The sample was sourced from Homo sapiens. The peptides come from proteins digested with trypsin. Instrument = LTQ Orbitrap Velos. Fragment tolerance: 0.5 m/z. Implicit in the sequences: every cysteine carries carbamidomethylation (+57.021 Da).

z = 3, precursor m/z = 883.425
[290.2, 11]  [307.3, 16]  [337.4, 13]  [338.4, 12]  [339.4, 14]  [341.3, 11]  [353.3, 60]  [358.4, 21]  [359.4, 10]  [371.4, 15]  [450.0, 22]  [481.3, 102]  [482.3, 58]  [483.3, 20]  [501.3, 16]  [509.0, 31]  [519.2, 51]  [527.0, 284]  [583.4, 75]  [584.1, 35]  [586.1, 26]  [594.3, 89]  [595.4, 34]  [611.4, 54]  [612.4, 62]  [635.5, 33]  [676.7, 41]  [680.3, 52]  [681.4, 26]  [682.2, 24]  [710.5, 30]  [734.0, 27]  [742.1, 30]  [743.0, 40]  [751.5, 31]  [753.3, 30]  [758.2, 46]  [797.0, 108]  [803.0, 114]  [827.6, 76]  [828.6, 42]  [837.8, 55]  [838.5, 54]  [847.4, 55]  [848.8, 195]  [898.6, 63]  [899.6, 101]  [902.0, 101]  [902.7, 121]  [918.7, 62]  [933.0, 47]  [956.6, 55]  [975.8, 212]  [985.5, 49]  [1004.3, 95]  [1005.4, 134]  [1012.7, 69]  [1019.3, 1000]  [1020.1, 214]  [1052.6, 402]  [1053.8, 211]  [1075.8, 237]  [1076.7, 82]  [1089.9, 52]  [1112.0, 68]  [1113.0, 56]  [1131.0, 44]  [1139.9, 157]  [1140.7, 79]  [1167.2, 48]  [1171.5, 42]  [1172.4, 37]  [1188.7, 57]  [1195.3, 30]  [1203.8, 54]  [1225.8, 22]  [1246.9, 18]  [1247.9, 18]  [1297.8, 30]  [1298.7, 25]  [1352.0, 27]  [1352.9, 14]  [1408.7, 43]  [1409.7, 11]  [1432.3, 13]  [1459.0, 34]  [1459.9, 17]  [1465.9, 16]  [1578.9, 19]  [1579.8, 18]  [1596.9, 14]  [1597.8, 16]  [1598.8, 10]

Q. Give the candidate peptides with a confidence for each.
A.
1) EIQQLSM[+15.9949]AGCYWLPGSTVEHVAR, probability 99%

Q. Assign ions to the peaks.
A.
611.4	y5
710.5	y6 +V
898.6	y8 +ST
1052.6	y10 +PG
527.0	y10++
583.4	y11++ +L
902.0	y16++
975.8	y17++ +M[+15.9949]
1075.8	y19++ +LS
1139.9	y20++ +Q
1203.8	y21++ +Q
803.0	y21+++
612.4	b5
1297.8	b11
847.4	b14++ +WLP
481.3	b4-H2O
899.6	b8-H2O
594.3	b5-H2O or y5-NH3
1019.3	y18++ or b18++
1053.8	y10 13C
1298.7	b11 13C

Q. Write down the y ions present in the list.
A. y5, y6, y8, y10, y11, y16, y17, y19, y20 and y21.